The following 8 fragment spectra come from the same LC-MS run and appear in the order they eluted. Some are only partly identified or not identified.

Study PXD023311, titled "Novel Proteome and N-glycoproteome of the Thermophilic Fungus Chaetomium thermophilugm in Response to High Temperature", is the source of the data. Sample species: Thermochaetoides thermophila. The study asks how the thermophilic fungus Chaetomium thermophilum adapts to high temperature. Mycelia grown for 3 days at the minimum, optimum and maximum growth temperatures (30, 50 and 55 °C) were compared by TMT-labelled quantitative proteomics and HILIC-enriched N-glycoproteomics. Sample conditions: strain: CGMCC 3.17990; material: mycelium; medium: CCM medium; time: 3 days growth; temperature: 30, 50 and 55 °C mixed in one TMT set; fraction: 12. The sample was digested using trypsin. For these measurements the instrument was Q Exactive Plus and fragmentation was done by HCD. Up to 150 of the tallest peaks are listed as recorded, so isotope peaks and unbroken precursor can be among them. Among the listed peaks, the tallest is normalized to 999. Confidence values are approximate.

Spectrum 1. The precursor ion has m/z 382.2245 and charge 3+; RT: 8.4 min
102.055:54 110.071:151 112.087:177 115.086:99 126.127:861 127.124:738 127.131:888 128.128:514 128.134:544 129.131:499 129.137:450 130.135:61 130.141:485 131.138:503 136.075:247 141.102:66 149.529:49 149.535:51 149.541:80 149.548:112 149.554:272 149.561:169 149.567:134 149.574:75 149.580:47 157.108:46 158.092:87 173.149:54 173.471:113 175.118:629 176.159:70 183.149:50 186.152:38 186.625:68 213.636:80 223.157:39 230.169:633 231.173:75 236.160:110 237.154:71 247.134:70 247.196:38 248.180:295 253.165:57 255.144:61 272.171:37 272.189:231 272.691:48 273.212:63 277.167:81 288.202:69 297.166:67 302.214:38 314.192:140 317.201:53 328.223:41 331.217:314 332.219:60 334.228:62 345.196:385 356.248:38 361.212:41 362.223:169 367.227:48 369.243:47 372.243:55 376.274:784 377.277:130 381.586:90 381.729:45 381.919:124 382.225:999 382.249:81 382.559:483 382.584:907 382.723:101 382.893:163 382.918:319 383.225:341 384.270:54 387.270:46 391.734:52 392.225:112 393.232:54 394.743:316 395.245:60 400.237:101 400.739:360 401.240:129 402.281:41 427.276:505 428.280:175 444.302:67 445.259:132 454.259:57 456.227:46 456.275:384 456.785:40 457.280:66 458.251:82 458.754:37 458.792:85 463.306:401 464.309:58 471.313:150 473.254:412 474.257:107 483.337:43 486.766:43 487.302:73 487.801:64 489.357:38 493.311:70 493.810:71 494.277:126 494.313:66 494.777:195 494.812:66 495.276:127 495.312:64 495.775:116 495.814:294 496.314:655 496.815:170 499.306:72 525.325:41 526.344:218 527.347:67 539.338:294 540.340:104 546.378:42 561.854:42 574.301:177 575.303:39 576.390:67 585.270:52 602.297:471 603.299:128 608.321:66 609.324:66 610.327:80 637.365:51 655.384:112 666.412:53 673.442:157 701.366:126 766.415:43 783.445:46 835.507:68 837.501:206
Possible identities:
1. (tmt)-DQEVLRR - strong
Monoisotopic mass: 1143.6563 Da
Observed mass: 1143.652 Da
Fragment annotation: 175.12 -> y(1) | 331.22 -> y(2) | 444.30 -> y(3) | 272.19 -> y(4)++ | 400.74 -> y(6)++ | 345.20 -> b(1) | 473.25 -> b(2) | 602.30 -> b(3) | 701.37 -> b(4) | 157.11 -> y(1)-H2O | 158.09 -> y(1)-NH3 | 314.19 -> y(2)-NH3 | 427.28 -> y(3)-NH3 | 526.34 -> y(4)-NH3 | 655.38 -> y(5)-NH3 | 783.45 -> y(6)-NH3 | 391.73 -> y(6)-H2O++ | 392.23 -> y(6)-NH3++ | 456.23 -> b(2)-NH3 | 585.27 -> b(3)-NH3 | 317.20 -> a(1) | 445.26 -> a(2) | 574.30 -> a(3) | 382.23 -> prec+++ | 102.06 -> E immonium | 112.09 -> R-NH3 immonium | 230.17 -> intact tag | 126.13 -> reporter | 127.12 -> reporter | 127.13 -> reporter | 128.13 -> reporter | 128.13 -> reporter | 129.13 -> reporter | 129.14 -> reporter | 130.14 -> reporter | 130.14 -> reporter | 131.14 -> reporter | 231.17 -> intact tag isotope | 272.69 -> y(4)++ isotope | 332.22 -> y(2) isotope | 382.56 -> prec+++ isotope | 382.89 -> prec+++ 2nd isotope | 401.24 -> y(6)++ isotope | 428.28 -> y(3)-NH3 isotope | 474.26 -> b(2) isotope | 527.35 -> y(4)-NH3 isotope | 575.30 -> a(3) isotope | 603.30 -> b(3) isotope

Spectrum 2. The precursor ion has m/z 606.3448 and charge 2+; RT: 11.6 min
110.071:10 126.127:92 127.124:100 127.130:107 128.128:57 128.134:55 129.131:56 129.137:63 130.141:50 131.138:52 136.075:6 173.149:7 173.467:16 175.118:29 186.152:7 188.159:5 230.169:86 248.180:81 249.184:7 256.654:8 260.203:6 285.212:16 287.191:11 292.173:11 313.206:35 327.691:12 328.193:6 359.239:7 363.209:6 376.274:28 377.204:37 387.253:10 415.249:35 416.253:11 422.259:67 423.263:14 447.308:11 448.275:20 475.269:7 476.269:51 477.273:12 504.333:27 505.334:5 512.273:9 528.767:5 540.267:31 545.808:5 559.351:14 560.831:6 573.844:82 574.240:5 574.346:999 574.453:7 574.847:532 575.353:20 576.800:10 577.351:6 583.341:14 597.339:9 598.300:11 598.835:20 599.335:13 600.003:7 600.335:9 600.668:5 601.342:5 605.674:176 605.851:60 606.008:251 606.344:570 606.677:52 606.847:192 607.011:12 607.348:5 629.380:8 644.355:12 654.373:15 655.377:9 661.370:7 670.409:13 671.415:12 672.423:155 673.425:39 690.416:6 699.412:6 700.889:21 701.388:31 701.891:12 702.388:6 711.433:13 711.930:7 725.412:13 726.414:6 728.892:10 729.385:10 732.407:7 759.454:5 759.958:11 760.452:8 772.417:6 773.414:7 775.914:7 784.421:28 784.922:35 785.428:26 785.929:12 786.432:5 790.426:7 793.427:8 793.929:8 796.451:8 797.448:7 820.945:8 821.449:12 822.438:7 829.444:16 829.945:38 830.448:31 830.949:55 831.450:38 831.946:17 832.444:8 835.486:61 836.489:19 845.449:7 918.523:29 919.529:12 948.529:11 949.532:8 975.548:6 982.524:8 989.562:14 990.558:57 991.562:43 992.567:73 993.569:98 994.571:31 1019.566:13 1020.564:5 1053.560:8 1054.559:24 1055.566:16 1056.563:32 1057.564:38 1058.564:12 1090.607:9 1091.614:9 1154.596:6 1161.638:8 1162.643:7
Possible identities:
1. (tmt)-M(ox)YPAGAK(tmt) - moderate
Observed mass: 1210.675 Da
Fragment annotation: 376.27 -> y(1) | 447.31 -> y(2) | 504.33 -> y(3) | 672.42 -> y(5) | 835.49 -> y(6) | 377.20 -> b(1) | 540.27 -> b(2) | 476.27 -> b(2)-CH4SO | 644.36 -> b(4)-CH4SO | 772.42 -> b(6)-CH4SO | 512.27 -> a(2) | 574.35 -> prec-CH4SO++ | 597.34 -> prec-H2O++ | 606.34 -> prec++ | 136.08 -> Y immonium | 230.17 -> intact tag | 126.13 -> reporter | 127.12 -> reporter | 127.13 -> reporter | 128.13 -> reporter | 128.13 -> reporter | 129.13 -> reporter | 129.14 -> reporter | 130.14 -> reporter | 131.14 -> reporter | 477.27 -> b(2)-CH4SO isotope | 505.33 -> y(3) isotope | 574.85 -> prec-CH4SO++ isotope | 575.35 -> prec-CH4SO++ 2nd isotope | 606.85 -> prec++ isotope | 607.35 -> prec++ 2nd isotope | 673.43 -> y(5) isotope | 836.49 -> y(6) isotope

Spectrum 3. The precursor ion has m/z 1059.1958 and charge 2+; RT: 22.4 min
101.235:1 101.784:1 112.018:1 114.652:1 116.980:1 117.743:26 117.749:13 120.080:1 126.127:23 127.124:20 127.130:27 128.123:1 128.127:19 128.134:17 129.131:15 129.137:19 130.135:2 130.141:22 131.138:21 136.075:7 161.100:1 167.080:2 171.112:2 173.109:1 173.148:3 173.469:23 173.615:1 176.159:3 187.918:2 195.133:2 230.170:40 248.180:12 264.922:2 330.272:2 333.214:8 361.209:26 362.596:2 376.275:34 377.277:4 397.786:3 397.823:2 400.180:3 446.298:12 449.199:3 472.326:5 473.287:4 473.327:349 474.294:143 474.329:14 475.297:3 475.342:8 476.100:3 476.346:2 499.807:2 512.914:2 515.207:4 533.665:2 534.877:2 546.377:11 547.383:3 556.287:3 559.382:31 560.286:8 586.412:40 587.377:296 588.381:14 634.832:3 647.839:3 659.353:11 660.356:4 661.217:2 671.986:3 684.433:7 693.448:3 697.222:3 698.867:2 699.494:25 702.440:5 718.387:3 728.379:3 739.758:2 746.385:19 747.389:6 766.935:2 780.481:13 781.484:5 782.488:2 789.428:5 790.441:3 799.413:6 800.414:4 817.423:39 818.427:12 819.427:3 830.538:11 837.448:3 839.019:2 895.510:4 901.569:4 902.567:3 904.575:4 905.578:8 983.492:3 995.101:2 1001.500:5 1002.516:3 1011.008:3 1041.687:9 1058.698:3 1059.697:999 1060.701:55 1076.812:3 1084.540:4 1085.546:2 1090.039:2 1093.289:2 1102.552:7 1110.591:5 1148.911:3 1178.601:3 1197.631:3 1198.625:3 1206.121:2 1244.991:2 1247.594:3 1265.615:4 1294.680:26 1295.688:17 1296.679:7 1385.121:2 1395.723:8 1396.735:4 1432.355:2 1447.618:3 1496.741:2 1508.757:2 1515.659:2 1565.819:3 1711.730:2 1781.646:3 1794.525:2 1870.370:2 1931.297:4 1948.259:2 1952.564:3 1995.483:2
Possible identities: no confident match
Observed mass: 2116.377 Da

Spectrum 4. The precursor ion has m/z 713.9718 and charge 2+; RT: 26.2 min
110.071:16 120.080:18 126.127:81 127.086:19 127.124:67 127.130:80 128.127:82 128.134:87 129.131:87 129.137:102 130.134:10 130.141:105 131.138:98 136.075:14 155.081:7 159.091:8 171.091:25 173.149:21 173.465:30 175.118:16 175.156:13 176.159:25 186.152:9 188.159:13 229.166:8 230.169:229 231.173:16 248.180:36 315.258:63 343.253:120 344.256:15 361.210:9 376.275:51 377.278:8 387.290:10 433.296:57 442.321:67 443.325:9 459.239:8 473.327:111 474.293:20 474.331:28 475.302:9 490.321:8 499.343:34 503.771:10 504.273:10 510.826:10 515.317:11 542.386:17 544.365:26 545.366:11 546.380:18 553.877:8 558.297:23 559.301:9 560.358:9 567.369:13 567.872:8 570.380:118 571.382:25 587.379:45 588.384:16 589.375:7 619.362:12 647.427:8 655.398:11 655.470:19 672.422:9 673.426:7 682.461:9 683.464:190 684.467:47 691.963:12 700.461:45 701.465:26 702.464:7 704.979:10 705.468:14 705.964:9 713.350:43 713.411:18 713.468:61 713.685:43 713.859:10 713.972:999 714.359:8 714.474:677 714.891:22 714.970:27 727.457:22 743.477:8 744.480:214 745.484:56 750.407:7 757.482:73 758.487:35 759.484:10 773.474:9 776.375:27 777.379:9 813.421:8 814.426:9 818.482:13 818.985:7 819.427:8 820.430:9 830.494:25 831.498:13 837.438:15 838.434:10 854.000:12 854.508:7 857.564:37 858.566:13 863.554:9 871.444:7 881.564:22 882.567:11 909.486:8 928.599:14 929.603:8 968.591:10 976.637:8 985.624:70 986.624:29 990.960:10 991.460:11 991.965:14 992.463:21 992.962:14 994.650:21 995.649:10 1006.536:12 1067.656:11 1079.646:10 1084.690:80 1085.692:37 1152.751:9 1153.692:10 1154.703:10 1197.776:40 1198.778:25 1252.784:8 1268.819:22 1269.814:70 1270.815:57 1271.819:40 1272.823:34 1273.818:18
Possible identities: none found
Observed mass: 1425.929 Da

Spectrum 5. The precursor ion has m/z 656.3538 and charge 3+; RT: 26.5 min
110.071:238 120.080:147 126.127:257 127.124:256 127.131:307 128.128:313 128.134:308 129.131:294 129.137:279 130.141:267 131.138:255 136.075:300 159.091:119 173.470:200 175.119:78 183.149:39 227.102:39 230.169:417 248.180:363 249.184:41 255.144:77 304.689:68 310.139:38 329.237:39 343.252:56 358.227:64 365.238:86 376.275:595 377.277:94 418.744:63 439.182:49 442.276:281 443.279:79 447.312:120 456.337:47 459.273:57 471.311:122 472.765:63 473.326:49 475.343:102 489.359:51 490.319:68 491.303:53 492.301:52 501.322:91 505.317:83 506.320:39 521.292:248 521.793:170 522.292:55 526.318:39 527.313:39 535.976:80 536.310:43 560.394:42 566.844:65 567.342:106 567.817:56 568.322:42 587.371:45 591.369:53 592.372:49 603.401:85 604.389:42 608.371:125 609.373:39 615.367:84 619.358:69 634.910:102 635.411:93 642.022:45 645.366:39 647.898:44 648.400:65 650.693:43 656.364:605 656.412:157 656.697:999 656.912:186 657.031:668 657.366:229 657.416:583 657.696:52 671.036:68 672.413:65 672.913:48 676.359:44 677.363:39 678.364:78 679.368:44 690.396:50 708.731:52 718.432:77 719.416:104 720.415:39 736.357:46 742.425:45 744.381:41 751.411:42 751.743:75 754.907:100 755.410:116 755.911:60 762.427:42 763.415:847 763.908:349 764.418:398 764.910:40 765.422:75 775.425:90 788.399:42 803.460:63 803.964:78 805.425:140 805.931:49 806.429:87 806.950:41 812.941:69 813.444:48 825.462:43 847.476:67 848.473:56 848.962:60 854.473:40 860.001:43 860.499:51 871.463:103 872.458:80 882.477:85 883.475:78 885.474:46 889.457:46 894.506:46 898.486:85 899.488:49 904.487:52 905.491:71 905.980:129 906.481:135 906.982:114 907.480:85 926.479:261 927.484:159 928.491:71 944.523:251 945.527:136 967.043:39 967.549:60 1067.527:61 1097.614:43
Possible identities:
1. (tmt)-ASLFDYPPEDQVK(tmt) - very strong
Monoisotopic mass: 1966.0453 Da
Observed mass: 1966.040 Da
Fragment annotation: 376.28 -> y(1) | 475.34 -> y(2) | 603.40 -> y(3) | 718.43 -> y(4) | 847.48 -> y(5) | 944.52 -> y(6) | 472.77 -> y(6)++ | 521.29 -> y(7)++ | 501.32 -> b(3) | 763.42 -> b(5) | 926.48 -> b(6) | 473.33 -> a(3) | 898.49 -> a(6) | 439.18 -> int(PPED) | 120.08 -> F immonium | 136.08 -> Y immonium | 230.17 -> intact tag | 126.13 -> reporter | 127.12 -> reporter | 127.13 -> reporter | 128.13 -> reporter | 128.13 -> reporter | 129.13 -> reporter | 129.14 -> reporter | 130.14 -> reporter | 131.14 -> reporter | 377.28 -> y(1) isotope | 521.79 -> y(7)++ isotope | 522.29 -> y(7)++ 2nd isotope | 764.42 -> b(5) isotope | 765.42 -> b(5) 2nd isotope | 848.47 -> y(5) isotope | 899.49 -> a(6) isotope | 927.48 -> b(6) isotope | 928.49 -> b(6) 2nd isotope | 945.53 -> y(6) isotope

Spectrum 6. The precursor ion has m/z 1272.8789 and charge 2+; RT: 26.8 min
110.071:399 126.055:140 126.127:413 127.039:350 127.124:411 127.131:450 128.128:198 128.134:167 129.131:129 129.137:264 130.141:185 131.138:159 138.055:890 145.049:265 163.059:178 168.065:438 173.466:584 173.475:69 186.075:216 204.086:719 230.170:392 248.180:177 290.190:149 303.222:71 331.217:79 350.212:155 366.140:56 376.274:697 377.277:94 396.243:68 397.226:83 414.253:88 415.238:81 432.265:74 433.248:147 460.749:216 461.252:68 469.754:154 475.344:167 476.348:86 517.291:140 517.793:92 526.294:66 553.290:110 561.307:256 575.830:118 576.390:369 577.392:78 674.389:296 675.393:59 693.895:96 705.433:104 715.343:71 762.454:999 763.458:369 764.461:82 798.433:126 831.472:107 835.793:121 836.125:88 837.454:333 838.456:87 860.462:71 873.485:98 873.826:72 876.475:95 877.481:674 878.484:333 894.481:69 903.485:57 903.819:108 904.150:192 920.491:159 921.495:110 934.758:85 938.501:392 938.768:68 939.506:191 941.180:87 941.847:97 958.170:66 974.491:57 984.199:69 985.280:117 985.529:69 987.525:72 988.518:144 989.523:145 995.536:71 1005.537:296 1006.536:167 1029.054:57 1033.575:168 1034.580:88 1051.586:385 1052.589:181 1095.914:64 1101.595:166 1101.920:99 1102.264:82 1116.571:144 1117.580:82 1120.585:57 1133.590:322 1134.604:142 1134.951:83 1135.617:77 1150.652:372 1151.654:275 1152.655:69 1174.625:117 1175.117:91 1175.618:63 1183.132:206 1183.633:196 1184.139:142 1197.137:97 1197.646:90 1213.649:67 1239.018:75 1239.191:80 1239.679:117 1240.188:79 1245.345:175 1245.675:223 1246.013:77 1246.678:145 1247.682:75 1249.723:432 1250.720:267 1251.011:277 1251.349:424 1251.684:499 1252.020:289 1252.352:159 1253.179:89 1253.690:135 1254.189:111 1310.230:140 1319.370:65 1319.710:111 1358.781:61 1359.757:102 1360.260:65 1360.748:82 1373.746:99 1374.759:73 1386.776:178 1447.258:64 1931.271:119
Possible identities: no reliable match
Observed mass: 2543.743 Da

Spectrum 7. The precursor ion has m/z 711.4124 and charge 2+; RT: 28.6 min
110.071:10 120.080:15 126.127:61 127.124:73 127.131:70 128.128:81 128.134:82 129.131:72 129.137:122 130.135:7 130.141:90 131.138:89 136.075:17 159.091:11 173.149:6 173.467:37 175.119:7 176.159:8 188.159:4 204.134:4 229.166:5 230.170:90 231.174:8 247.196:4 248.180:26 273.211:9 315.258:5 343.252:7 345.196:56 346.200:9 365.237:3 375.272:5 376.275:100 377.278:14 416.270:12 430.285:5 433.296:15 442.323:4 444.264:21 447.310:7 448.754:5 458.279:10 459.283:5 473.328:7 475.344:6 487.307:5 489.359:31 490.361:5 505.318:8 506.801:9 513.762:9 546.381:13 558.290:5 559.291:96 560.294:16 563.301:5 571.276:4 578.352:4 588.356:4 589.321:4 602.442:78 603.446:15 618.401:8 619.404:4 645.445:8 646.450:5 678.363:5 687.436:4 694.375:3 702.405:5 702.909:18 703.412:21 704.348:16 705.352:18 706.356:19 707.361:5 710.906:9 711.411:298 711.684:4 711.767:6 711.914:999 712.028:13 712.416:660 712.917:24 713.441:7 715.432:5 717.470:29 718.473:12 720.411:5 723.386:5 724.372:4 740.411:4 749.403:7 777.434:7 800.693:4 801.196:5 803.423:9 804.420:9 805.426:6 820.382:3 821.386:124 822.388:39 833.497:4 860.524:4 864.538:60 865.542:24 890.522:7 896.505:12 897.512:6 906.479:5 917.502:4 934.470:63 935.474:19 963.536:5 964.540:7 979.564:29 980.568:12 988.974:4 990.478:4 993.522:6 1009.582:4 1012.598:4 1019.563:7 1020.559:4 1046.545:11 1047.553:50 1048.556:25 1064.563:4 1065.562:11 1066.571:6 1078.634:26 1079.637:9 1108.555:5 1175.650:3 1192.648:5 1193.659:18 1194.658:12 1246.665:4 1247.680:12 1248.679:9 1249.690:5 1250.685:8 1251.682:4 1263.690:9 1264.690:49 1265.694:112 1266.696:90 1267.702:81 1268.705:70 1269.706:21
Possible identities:
1. (tmt)-DLMDVIEK(tmt) at M+1 - moderate
Observed mass: 1420.810 Da (M+1 peak)
Fragment annotation: 376.28 -> y(1) | 505.32 -> y(2) | 618.40 -> y(3) | 717.47 -> y(4) | 963.54 -> y(6) | 345.20 -> b(1) | 458.28 -> b(2) | 589.32 -> b(3) | 704.35 -> b(4) | 803.42 -> b(5) | 487.31 -> y(2)-H2O | 430.29 -> a(2) | 710.91 -> prec++ | 230.17 -> intact tag | 126.13 -> reporter | 127.12 -> reporter | 127.13 -> reporter | 128.13 -> reporter | 128.13 -> reporter | 129.13 -> reporter | 129.14 -> reporter | 130.14 -> reporter | 130.14 -> reporter | 131.14 -> reporter | 231.17 -> intact tag isotope | 346.20 -> b(1) isotope | 377.28 -> y(1) isotope | 459.28 -> b(2) isotope | 619.40 -> y(3) isotope | 705.35 -> b(4) isotope | 711.41 -> prec++ isotope | 718.47 -> y(4) isotope | 804.42 -> b(5) isotope | 805.43 -> b(5) 2nd isotope | 964.54 -> y(6) isotope

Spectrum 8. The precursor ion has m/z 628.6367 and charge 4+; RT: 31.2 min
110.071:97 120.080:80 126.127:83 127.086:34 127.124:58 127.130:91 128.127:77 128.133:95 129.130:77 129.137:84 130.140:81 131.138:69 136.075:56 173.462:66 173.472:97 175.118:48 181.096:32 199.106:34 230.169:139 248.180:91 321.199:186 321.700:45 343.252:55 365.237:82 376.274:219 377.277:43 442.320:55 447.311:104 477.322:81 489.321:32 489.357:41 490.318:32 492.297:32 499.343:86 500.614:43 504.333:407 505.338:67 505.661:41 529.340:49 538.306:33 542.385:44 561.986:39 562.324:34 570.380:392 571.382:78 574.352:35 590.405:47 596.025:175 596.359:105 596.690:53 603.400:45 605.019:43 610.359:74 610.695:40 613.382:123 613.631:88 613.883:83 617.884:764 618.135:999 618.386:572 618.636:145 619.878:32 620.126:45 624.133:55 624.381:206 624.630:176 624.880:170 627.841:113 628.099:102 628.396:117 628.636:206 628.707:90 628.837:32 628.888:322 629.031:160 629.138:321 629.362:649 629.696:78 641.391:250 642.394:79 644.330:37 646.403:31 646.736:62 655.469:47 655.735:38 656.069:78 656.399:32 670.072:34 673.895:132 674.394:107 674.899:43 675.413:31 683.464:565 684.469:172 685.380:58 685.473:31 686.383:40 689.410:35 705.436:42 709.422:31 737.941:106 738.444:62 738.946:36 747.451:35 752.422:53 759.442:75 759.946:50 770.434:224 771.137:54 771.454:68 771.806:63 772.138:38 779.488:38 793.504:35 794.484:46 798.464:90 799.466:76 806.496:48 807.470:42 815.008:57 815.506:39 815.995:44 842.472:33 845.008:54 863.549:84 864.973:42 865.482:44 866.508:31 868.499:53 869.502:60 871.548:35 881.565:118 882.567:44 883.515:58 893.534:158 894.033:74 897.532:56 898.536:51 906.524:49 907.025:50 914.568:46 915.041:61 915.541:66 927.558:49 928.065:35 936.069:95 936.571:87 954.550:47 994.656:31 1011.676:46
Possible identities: unidentified
Observed mass: 2510.518 Da